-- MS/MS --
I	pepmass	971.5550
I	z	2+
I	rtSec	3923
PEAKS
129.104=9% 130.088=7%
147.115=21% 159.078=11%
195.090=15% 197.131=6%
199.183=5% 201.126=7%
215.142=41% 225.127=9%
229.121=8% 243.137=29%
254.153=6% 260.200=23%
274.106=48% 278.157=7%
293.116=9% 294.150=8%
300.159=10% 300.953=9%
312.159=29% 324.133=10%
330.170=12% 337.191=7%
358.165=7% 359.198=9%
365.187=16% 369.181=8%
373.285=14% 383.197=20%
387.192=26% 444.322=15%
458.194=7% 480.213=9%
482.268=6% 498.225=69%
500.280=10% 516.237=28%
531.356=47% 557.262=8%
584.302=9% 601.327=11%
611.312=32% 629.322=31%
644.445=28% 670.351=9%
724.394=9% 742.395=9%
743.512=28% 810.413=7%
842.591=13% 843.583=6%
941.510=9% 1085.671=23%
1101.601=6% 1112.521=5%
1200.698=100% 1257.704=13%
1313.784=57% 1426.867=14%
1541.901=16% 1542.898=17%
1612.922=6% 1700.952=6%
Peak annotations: y1 +K = 147.115, y2 +I = 260.200, y3 +I = 373.285, y4 +A = 444.322, y5 +S = 531.356, y6 +I = 644.445, y7 +V = 743.512, y10 +DQV = 1085.671, y11 +D = 1200.698, y12 +I = 1313.784, y13 +L = 1426.867, y14 +D = 1541.901, y15 +A = 1612.922, b2 +EL = 243.137, b3 +S = 330.170, b5 +AD = 516.237, b6 +L = 629.322, y1-H2O = 129.104, y1-NH3 = 130.088, b2-H2O = 225.127, b3-H2O = 312.159, b4-H2O = 383.197, b5-H2O = 498.225, b6-H2O = 611.312, b7-H2O = 724.394, a2 = 215.142, a6 = 601.327, int. SA = 159.078, int. LS = 201.126, int. DL = 229.121, int. SAD = 274.106, int. ADL = 300.159, int. LSAD = 387.192, int. DDQV = 458.194, y14 isotope = 1542.898
Rank 1: ELSADLIDDQVVISAIIK
Chance of being right: 99%
Elemental formula: C86H148N20O30
Theoretical neutral mass: 1941.0670 Da
Share of listed intensity explained: 78%
From protein: ATP-dependent Clp protease ATP-binding subunit (KII88_08540, A0AB35G192)
Residues: 689-706
Species: Leuconostoc gelidum
Measured neutral mass: 1941.095 Da
Order taken from the database: E1-L2, D9-V11

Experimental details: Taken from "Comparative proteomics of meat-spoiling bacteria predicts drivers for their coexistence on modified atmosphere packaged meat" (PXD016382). Sample details: material: bacterial cells; medium: meat simulation medium; time: exponential growth phase. Protease for the digest: trypsin. Note that the data were acquired on Q Exactive HF-X with HCD fragmentation.